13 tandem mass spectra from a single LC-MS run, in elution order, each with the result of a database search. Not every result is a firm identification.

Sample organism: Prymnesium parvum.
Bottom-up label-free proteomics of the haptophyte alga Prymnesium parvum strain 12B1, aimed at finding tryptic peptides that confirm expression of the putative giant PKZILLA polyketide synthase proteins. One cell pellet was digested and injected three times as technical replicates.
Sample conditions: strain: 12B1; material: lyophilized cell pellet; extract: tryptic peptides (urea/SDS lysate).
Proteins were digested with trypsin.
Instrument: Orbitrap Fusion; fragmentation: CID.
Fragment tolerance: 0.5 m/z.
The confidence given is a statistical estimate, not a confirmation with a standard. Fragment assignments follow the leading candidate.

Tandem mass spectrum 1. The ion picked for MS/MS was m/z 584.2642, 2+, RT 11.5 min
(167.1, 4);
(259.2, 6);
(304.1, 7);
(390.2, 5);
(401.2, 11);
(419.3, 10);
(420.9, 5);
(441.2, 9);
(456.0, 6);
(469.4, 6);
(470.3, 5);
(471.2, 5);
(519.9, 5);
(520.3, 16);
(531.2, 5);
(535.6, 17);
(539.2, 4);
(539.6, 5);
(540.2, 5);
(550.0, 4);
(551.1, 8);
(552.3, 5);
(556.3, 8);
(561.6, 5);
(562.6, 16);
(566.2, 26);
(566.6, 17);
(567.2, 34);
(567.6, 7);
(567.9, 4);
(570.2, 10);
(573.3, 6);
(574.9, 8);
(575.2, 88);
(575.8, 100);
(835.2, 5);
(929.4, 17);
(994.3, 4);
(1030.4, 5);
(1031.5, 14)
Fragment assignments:
  539.2 y5
  929.4 y9
  1030.4 y10 +T
  441.2 b4
  575.2 p-H2O 2+
Peptide: HTDSSTFSTGK (fairly high, 90%)

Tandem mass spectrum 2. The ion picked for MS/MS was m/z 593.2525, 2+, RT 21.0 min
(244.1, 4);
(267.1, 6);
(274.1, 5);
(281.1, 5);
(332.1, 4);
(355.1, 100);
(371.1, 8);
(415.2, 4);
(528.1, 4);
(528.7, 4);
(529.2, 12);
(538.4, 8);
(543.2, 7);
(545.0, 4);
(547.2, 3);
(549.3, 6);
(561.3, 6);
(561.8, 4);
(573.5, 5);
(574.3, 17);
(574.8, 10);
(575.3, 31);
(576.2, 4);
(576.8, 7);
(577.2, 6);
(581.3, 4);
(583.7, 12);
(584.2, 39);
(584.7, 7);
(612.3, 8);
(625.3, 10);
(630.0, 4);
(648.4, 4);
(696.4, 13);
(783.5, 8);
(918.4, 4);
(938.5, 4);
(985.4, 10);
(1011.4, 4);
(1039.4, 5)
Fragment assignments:
  538.4 y4
  625.3 y5 +S
  696.4 y6 +A
  783.5 y7 +S
  274.1 b3 +SAD
  561.3 b6 +ESA
  648.4 b7 +S
  1011.4 b10 +YEA
  543.2 b6-H2O
  584.2 p-H2O 2+
Peptide: SADESASYEAR (high, 99%)

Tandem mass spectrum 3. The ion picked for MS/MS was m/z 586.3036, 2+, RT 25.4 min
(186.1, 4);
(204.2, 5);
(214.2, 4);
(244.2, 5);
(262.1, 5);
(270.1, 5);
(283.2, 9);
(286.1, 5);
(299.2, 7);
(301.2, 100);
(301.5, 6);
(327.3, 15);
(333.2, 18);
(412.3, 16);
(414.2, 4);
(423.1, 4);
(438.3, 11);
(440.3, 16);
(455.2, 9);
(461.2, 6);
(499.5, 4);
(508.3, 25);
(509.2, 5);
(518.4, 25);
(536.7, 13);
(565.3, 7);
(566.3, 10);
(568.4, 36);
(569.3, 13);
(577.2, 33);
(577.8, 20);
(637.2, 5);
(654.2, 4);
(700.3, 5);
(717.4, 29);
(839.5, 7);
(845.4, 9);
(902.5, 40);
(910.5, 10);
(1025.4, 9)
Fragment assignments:
  262.1 y2 +DK
  333.2 y3 +A
  461.2 y4 +Q
  518.4 y5 +G
  717.4 y7 +QA
  845.4 y8 +Q
  902.5 y9 +G
  508.3 y10 2+ +L
  536.7 y11 2+ +G
  270.1 b3 +VGL
  327.3 b4 +G
  455.2 b5 +Q
  654.2 b7 +QA
  839.5 b9 +GQ
  910.5 b10 +A
  1025.4 b11 +D
  244.2 y2-H2O
  700.3 y7-NH3
  414.2 y8-H2O 2+
  438.3 b5-NH3
  565.3 b6-H2O
  566.3 b6-NH3
  637.2 b7-NH3
  299.2 a4
  577.2 p-H2O 2+
Peptide: VGLGQQAGQADK (high, 99%)

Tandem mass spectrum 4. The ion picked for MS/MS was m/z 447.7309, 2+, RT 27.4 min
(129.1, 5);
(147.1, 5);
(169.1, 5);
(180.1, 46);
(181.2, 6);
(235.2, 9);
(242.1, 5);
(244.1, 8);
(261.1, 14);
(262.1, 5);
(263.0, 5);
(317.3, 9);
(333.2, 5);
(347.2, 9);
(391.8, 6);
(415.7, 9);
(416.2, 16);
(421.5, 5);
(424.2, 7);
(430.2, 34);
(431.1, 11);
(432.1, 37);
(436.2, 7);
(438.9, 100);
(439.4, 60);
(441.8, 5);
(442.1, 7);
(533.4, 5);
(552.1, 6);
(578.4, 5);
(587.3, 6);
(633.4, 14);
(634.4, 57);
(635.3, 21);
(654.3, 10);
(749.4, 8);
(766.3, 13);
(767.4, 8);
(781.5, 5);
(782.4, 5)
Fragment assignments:
  147.1 y1 +K
  317.3 y3 +GL
  432.1 y4 +D
  533.4 y5 +T
  634.4 y6 +T
  781.5 y7 +M[+15.9949]
  261.1 b2 +LM[+15.9949]
  578.4 b5 +TTD
  129.1 y1-H2O
  242.1 y2-H2O
  244.1 b2-NH3
  438.9 p-H2O 2+
Peptide: LM[+15.9949]TTDGLK (high, 99%)

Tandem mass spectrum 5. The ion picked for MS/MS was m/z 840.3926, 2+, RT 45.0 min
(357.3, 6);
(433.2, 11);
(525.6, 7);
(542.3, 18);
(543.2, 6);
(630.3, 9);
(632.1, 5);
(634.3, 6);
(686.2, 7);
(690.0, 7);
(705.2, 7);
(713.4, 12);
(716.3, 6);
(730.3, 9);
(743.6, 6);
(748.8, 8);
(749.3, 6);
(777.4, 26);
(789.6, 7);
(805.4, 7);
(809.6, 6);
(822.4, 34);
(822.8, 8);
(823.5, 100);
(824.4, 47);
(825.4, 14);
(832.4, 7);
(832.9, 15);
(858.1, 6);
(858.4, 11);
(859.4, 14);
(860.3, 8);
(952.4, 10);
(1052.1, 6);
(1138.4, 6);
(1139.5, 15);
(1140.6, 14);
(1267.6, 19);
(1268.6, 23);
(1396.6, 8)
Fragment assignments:
  433.2 y3 +EER
  822.4 y6 +PYE
  1138.4 y9 +STQ
  542.3 b5
  730.3 b7 +ST
  858.4 b8 +Q
  805.4 y6-NH3
  713.4 b7-NH3
  543.2 b5 iso1
Peptide: SVVQQSTQPYEEER (fairly high, 90%)

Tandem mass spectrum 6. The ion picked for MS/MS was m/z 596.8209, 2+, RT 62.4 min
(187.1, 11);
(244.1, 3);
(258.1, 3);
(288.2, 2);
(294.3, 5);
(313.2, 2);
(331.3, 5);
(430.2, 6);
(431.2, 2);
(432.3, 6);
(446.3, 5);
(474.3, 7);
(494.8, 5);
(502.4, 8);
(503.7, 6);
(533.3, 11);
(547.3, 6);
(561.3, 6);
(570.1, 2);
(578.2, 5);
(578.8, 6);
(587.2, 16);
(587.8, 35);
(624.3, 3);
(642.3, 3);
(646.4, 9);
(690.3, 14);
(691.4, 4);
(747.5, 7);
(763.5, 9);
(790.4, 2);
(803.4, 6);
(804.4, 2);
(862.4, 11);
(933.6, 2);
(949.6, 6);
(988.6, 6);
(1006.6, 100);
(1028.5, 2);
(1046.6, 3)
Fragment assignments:
  432.3 y4
  533.3 y5 +T
  646.4 y6 +I
  747.5 y7 +T
  949.6 y9 +SD
  1006.6 y10 +G
  503.7 y10 2+
  187.1 b2 +SV
  244.1 b3 +G
  446.3 b5 +SD
  547.3 b6 +T
  933.6 b10
  1046.6 b11 +L
  988.6 y10-H2O
  642.3 b7-H2O
  1028.5 b11-H2O
  862.4 b9 or y8
  587.8 p-H2O 2+
Peptide: SVGSDTITTALK (high, 99%)

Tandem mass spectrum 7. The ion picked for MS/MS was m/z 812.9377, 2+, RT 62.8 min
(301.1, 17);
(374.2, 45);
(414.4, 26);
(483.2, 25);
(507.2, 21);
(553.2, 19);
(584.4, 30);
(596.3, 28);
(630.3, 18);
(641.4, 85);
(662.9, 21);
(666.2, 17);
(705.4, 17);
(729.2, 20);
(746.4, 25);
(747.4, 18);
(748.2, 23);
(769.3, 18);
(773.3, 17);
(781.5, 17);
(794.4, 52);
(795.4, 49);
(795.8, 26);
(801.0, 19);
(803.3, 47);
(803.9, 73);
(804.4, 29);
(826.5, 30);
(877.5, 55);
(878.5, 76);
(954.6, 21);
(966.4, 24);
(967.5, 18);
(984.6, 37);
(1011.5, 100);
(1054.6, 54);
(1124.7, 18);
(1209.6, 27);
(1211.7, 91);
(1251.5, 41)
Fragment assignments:
  374.2 y3 +AQR
  584.4 y5 +PI
  641.4 y6 +G
  826.5 y8 +GQ
  954.6 y9 +Q
  1011.5 y10 +G
  1124.7 y11 +L
  1211.7 y12 +S
  662.9 y13 2+ +I
  301.1 b3 +TQA
  414.4 b4 +I
  984.6 b10
  483.2 b5-H2O
  596.3 b6-H2O
  781.5 b8-H2O
  966.4 b10-H2O
  803.9 p-H2O 2+
Peptide: TQAISLGQGQGPIAQR (high, 99%)

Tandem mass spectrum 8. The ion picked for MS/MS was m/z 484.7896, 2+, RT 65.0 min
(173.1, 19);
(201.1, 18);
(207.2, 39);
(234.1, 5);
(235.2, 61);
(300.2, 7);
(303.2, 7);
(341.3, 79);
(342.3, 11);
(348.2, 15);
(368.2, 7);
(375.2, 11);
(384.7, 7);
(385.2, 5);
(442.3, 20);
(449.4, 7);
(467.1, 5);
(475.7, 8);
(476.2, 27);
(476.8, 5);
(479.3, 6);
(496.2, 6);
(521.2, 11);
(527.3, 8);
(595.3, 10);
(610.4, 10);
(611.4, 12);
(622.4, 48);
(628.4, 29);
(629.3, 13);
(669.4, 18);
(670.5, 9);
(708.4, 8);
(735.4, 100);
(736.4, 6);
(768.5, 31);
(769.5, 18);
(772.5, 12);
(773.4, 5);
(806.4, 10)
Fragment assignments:
  341.3 y3 +PPK
  442.3 y4 +T
  669.4 y6 +NL
  768.5 y7 +V
  384.7 y7 2+
  201.1 b2 +SL
  300.2 b3 +V
  527.3 b5 +NL
  628.4 b6 +T
  610.4 b6-H2O
  611.4 b6-NH3
  708.4 b7-NH3
  173.1 a2
  475.7 p-H2O 2+
  629.3 b6 iso1
  670.5 y6 iso1
  769.5 y7 iso1
Peptide: SLVNLTPPK (high, 99%)

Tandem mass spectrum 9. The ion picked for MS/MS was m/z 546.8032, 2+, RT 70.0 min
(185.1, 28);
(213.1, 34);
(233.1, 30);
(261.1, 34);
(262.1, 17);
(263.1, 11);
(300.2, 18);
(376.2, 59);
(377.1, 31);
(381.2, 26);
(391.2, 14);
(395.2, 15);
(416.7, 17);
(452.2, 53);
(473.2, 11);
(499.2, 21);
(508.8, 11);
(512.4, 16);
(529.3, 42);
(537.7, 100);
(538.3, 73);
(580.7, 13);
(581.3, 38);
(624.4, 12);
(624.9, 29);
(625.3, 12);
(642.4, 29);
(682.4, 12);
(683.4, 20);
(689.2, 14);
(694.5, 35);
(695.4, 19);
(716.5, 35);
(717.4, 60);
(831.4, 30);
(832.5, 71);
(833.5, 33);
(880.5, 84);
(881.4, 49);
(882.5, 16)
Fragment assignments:
  395.2 y3 +GYR
  452.2 y4 +G
  581.3 y5 +E
  694.5 y6 +L
  880.5 y8 +SV
  213.1 b2 +LV
  300.2 b3 +S
  512.4 b5 +VL
  381.2 b4-H2O
  185.1 a2
  537.7 p-H2O 2+
  695.4 y6 iso1
  881.4 y8 iso1
Peptide: LVSVLEGGYR (high, 99%)

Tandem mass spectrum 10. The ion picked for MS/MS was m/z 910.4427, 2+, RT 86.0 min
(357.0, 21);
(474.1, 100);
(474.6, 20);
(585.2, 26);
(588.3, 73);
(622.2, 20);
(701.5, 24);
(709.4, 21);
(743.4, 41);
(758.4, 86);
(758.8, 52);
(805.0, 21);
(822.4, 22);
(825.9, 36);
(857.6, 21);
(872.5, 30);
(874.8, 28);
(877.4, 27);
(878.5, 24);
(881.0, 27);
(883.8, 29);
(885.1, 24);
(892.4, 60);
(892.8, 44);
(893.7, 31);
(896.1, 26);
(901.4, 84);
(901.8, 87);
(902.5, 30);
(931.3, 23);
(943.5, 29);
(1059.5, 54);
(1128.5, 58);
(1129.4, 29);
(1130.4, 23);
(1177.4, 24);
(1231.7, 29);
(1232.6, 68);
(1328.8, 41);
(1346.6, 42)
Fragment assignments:
  709.4 y6
  943.5 y8 +SF
  1128.5 y10 +AN
  877.4 b8
  901.8 p-H2O 2+
  1129.4 y10 iso1
Peptide: KYDADVANSFYNLATK (low, 60%)

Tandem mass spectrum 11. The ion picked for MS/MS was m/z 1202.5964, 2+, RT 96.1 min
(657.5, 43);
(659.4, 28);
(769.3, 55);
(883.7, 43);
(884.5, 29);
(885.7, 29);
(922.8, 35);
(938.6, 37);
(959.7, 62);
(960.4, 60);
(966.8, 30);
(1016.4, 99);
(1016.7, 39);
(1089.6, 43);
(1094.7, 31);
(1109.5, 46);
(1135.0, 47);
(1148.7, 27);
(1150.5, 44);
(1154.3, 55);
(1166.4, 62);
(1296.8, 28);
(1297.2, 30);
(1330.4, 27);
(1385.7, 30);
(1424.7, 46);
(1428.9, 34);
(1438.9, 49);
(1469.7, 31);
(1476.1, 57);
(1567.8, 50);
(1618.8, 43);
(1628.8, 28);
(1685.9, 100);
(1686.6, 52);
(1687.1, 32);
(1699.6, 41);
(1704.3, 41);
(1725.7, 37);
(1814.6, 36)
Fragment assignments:
  659.4 y6
  1438.9 y13
  1567.8 y14 +E
  1725.7 y16 +SA
  1089.6 y20 2+
  966.8 b9
Peptide: LLNQPLSAEFTSDELSSPNSVR (low, 60%)

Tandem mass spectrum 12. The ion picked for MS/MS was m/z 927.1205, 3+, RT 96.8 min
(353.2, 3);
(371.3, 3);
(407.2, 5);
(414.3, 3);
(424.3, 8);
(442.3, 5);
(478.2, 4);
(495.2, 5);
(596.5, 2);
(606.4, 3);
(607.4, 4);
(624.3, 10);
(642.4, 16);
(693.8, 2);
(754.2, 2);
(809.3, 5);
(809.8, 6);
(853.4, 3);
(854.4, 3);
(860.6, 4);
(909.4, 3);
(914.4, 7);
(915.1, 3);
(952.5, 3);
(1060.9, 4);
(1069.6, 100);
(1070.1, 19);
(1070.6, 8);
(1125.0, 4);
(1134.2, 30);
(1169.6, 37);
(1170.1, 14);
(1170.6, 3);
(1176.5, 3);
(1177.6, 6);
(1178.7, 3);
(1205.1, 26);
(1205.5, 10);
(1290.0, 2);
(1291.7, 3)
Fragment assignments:
  1177.6 y11
  1069.6 y21 2+
  1134.2 y22 2+ +E
  1169.6 y23 2+ +A
  1205.1 y24 2+ +A
  371.3 b4
  442.3 b5 +A
  642.4 b7 +AE
  853.4 b9 +PN
  952.5 b10 +V
  353.2 b4-H2O
  424.3 b5-H2O
  495.2 b6-H2O
  624.3 b7-H2O
  414.3 a5
  1178.7 y11 iso1
Peptide: SLGLAAEPNVGDNGVHASASPFEALAER (fairly high, 90%)

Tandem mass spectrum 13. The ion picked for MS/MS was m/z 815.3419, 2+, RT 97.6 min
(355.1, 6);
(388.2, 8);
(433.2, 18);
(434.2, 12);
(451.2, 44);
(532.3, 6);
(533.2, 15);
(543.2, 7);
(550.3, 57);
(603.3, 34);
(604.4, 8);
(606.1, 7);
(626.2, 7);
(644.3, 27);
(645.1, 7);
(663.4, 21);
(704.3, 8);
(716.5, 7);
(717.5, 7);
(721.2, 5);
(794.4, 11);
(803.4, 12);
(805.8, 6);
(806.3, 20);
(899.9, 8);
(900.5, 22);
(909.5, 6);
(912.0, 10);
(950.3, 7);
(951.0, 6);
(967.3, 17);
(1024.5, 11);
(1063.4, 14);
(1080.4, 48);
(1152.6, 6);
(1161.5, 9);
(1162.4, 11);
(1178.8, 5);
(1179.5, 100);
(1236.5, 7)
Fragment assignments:
  451.2 y5
  550.3 y6 +V
  663.4 y7 +I
  794.4 y8 +M
  909.5 y9 +D
  1024.5 y10 +D
  1152.6 y11 +Q
  606.1 b5
  721.2 b6 +D
  967.3 b8 +DM
  1080.4 b9 +I
  1179.5 b10 +V
  1236.5 b11 +G
  433.2 y5-H2O
  532.3 y6-H2O
  533.2 y6-NH3
  704.3 b6-NH3
  950.3 b8-NH3
  1063.4 b9-NH3
  1161.5 b10-H2O
  1162.4 b10-NH3
  806.3 p-H2O 2+
Peptide: EYNAQDDMIVGGNGF (high, 99%)